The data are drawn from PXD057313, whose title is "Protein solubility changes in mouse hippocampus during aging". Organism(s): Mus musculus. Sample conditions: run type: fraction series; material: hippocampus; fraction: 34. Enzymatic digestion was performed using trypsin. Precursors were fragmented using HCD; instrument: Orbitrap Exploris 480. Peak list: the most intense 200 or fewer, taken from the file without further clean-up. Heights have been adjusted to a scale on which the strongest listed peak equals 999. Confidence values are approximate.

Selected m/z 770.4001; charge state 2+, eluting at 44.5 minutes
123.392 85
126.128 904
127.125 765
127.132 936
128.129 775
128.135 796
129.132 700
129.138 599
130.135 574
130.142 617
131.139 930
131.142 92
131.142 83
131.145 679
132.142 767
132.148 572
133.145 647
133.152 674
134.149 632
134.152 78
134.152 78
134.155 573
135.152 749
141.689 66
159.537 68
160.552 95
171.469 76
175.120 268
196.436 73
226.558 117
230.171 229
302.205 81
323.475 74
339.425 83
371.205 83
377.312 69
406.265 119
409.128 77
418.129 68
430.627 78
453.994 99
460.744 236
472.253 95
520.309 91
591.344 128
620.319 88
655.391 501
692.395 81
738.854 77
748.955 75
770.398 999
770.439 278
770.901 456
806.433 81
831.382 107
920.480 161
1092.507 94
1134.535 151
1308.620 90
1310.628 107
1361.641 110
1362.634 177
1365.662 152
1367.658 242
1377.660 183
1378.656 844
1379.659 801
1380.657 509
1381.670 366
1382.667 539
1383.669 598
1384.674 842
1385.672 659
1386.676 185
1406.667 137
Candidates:
- [TMTpro]-TNATNNMNLSR (0.99)
Modifications: a TMTpro tag on the N-terminus; Mass error: +3.9 ppm; Taxon: Mus musculus; Measured neutral mass: 1538.786 Da; Order not fixed by the main ion series: M7-S10
Fragment annotation:
precursor^2+ 770.40
reporter ion 127.13
reporter ion 131.14
reporter ion 126.13
reporter ion 128.14
reporter ion 128.13
reporter ion 132.14
reporter ion 127.13
reporter ion 135.15
reporter ion 129.13
reporter ion 131.15
reporter ion 133.15
reporter ion 133.15
reporter ion 134.15
reporter ion 130.14
reporter ion 129.14
reporter ion 130.14
reporter ion 134.16
reporter ion 132.15
precursor^2+ M+1 770.90
y1 175.12
b6 920.48
b10 1365.66
y10 1134.54
b3 591.34
b1 406.27
y7-17 831.38
y4-17 472.25
reporter ion 131.14
b2 520.31
y5 620.32
reporter ion 131.14
b5 806.43
b4 692.40
reporter ion 134.15
reporter ion 134.15